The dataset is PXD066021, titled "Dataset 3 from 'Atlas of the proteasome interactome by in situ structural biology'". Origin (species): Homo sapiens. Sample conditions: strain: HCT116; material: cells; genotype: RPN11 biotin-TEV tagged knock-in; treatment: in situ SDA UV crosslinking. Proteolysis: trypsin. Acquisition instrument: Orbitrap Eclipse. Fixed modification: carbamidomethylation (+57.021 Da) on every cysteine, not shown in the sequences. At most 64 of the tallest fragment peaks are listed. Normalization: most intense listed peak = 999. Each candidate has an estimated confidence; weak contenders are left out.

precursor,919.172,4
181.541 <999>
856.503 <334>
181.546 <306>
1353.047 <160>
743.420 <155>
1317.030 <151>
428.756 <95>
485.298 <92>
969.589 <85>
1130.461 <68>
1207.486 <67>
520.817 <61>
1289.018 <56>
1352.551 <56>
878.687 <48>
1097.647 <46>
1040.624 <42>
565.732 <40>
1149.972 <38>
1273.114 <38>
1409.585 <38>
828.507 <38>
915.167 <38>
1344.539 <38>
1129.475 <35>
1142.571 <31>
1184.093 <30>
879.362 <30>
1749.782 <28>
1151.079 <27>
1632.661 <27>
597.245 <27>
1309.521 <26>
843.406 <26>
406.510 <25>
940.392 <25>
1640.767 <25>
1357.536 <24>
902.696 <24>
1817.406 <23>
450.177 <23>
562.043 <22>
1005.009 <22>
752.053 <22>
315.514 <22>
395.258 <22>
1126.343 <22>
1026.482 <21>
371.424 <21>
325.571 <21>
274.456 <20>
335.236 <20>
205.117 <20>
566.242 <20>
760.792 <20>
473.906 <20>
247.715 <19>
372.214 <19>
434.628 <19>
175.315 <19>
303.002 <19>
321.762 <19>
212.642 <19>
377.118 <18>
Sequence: no confident match
Precursor neutral mass: 3672.659 Da